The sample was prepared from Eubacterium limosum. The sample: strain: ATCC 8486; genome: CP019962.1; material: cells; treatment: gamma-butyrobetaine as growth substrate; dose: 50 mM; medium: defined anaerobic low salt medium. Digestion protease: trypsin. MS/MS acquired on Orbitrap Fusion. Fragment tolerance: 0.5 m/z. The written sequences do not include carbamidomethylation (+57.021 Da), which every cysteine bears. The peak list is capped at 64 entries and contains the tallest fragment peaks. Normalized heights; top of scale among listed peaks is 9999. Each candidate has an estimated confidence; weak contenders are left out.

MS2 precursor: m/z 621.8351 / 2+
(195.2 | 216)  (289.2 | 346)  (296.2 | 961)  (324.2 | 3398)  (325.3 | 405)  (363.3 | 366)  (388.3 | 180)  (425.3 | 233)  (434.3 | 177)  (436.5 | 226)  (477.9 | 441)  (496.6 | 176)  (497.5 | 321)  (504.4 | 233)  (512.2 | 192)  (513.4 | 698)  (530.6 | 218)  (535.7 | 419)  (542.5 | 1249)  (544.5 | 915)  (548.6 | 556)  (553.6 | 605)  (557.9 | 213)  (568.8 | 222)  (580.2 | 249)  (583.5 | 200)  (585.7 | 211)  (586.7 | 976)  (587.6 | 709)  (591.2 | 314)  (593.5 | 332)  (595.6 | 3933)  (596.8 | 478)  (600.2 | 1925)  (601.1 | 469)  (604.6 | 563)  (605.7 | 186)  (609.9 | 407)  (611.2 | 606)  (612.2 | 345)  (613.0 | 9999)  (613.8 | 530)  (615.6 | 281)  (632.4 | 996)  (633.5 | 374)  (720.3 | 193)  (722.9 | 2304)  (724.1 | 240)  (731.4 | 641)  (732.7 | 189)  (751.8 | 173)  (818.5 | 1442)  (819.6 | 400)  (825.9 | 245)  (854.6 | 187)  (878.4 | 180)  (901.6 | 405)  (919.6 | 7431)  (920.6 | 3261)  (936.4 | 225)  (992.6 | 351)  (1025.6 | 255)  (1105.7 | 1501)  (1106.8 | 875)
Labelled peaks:
y3: 289.2
a2: 296.2
b2: 324.2
b3: 425.3
y10-H2O 2+: 544.5
b5-H2O: 593.5
parent-H2O 2+: 613.0
y6: 632.4
y6 13C: 633.5
y7: 731.4
y8: 818.5
y8 13C: 819.6
y9-H2O: 901.6
y9: 919.6
y9 13C: 920.6
b8-H2O: 936.4
b9: 1025.6
y10: 1105.7
y10 13C: 1106.8
Proposed peptide: HWTSVPVFAAK, probability 99%
Elemental formula: C60H87N15O14
Theoretical neutral mass: 1241.6557 Da
Explained intensity: 59%
Cleavages seen: 7 of 10
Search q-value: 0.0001
Neutral mass: 1241.656 Da